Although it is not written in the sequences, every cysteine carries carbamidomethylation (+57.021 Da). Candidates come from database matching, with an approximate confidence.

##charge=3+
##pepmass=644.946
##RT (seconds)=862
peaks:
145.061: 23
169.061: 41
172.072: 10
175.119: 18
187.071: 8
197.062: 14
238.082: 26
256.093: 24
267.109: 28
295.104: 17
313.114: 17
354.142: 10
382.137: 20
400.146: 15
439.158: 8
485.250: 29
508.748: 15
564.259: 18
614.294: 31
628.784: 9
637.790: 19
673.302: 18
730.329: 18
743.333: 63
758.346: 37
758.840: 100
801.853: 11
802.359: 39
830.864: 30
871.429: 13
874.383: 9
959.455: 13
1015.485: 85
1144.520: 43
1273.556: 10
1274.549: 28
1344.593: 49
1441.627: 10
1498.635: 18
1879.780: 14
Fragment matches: 175.119 -> y1 +R | 485.250 -> y3 +YF | 614.294 -> y4 +E | 743.333 -> y5 +E | 871.429 -> y6 +K | 1015.485 -> y8 +GS | 1144.520 -> y9 +E | 1273.556 -> y10 +E | 1344.593 -> y11 +A | 758.346 -> y13^2+ +GN | 801.853 -> y14^2+ +S | 187.071 -> b2 +EG | 564.259 -> y9-NH3^2+ | 628.784 -> y10-NH3^2+ | 1441.627 -> y12-NH3 | 1498.635 -> y13-NH3 | 169.061 -> b2-H2O | 256.093 -> b3-H2O | 313.114 -> b4-H2O | 400.146 -> b5-H2O | 145.061 -> int(GS) | 172.072 -> int(GN)
Candidate: EGSGSGNAEEGSKEEYFR
How sure: 99%
Alternative assignments: none found
Modified residues: none
Calculated monoisotopic mass: 1931.8133 Da
Backbone bonds with an ion: 12 of 17
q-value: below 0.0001
Protein match: Endoplasmic reticulum lectin (SMACR_09409, A0A8S8ZIY2)
Location: 268-285
Protein's organism: Sordaria macrospora
Neutral mass: 1931.816 Da

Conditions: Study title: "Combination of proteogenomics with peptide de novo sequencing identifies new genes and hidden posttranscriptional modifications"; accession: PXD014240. The sample analysed here came from Sordaria macrospora. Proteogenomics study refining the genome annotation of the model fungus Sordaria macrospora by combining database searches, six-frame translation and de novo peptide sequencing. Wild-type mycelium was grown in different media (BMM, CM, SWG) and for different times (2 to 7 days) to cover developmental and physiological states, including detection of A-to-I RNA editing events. Peptides were generated by digestion with trypsin.